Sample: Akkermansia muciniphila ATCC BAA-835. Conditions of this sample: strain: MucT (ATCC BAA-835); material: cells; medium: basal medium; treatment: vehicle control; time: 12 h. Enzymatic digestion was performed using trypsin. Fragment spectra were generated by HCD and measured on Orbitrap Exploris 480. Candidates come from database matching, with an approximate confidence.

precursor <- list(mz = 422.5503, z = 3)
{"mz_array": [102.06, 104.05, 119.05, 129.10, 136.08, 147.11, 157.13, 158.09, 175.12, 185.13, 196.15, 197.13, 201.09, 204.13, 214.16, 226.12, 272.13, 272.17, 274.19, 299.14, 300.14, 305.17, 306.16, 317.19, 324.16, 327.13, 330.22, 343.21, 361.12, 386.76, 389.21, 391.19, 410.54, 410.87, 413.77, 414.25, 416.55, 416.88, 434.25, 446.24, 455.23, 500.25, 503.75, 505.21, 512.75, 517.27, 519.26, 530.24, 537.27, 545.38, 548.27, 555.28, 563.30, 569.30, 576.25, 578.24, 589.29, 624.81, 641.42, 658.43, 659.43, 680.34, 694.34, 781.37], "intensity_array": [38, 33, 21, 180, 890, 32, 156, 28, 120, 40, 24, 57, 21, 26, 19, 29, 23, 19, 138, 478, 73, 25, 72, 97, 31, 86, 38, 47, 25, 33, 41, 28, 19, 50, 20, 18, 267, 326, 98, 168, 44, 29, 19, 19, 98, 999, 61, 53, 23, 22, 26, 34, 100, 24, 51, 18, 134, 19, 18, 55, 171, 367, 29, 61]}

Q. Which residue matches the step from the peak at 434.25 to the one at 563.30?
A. The spacing of 129.05 matches glutamate (E), whose residue mass is 129.04.

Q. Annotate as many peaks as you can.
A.
y1 175.12
y2 306.16
y3 434.25
y4 563.30
y5 694.34
y6 781.37
y6++ 391.19
y7++ 455.23
y8++ 512.75
y9++ 569.30
y1-NH3 158.09
y7-H2O++ 446.24
y8-H2O++ 503.75
b5-NH3 555.28
a2 214.16
p-H2O+++ 416.55
p-NH3+++ 416.88
imm E 102.06
imm M 104.05

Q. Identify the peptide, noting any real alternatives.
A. QLDKSMEKMR
Certainty: 99%